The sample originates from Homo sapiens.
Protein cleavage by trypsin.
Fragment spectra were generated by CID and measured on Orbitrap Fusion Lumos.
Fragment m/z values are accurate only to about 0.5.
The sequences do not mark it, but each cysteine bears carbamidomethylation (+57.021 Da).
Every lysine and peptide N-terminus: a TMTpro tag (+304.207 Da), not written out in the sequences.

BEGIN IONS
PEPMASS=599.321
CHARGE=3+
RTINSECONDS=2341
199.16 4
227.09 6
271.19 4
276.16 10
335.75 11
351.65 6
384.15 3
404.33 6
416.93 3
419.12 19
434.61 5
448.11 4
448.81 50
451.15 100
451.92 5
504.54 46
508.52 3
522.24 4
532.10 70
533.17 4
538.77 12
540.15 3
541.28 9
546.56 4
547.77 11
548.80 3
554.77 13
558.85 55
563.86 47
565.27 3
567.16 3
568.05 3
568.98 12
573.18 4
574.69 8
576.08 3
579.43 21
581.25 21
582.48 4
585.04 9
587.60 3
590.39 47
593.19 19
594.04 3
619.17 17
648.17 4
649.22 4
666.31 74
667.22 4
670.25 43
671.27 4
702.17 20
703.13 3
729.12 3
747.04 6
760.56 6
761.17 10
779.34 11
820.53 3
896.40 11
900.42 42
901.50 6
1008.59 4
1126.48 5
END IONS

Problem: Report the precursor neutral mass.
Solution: The expression (m/z − 1.00728) × 3 evaluates to 1794.941 Da.

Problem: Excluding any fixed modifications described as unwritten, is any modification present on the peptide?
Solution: None to report.

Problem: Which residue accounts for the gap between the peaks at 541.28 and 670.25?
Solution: The distance between the peaks is 128.97, which fits the residue mass of glutamate (E), 129.04.

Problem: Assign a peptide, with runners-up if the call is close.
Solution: VHEPEPTPTVETR (confidence 98%)

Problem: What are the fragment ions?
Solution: 451.15 (y8 2+), 448.81 (b5 2+), 563.86 (y10 2+), 504.54 (y4), 670.25 (b3), 900.42 (y8), 702.17 (y6), 619.17 (y11-H2O 2+), 554.77 (y10-H2O 2+), 538.77 (b7-H2O 2+), 335.75 (b3 2+), 896.40 (b5), 547.77 (b7 2+), 276.16 (y2), 761.17 (b11 2+), 541.28 (b2), 351.65 (y6 2+), 901.50 (y8 M+1), 404.33 (b1), 1126.48 (y10), 671.27 (b3 M+1), 271.19 (b2 2+), 384.15 (b4 2+), 703.13 (y6 M+1)

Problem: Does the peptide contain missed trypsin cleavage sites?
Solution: No missed cleavages.